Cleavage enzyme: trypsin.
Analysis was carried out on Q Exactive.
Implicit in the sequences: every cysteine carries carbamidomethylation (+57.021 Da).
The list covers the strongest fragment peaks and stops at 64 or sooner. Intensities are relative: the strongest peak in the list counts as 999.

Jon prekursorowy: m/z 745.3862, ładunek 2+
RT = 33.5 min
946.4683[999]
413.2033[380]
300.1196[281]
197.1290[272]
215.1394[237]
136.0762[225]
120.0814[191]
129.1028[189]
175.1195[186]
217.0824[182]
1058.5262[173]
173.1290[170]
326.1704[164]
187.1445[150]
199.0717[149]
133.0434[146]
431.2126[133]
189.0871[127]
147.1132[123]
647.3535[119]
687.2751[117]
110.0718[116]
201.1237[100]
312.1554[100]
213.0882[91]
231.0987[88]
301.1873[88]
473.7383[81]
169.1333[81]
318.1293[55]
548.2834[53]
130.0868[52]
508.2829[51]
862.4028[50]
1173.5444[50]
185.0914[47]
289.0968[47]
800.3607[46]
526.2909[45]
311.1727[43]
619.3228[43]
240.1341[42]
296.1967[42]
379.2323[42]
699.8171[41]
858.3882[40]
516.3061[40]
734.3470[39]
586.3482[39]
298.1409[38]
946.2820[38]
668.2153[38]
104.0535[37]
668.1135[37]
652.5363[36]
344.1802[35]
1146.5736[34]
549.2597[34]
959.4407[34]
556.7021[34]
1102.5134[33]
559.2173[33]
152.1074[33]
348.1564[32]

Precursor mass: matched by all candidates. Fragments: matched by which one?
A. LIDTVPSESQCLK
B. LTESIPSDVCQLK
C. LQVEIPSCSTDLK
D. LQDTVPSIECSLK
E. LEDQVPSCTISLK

Candidate B, LTESIPSDVCQLK. Matched fragment ions of the b and y series: 2 for A, 10 for B, 1 for C, 1 for D and 1 for E.

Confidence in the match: confident
Annotation:
129.1028 y1-H2O
130.0868 y1-NH3
133.0434 immonium C(cam)
147.1132 y1
173.1290 int. SI-CO
185.0914 int. PS
187.1445 a2
189.0871 int. ES-CO
197.1290 b2-H2O
199.0717 int. ES-H2O
201.1237 int. SI
213.0882 int. TE-H2O
215.1394 b2
217.0824 int. ES
231.0987 int. TE
289.0968 int. CQ
300.1196 int. PSD
318.1293 int. TES
326.1704 b3-H2O
344.1802 b3
413.2033 b4-H2O
431.2126 b4
473.7383 y8++
526.2909 b5-H2O
548.2834 y4
559.2173 int. PSDVC
647.3535 y5
687.2751 int. PSDVCQ
946.4683 y8
1102.5134 b10
1146.5736 y10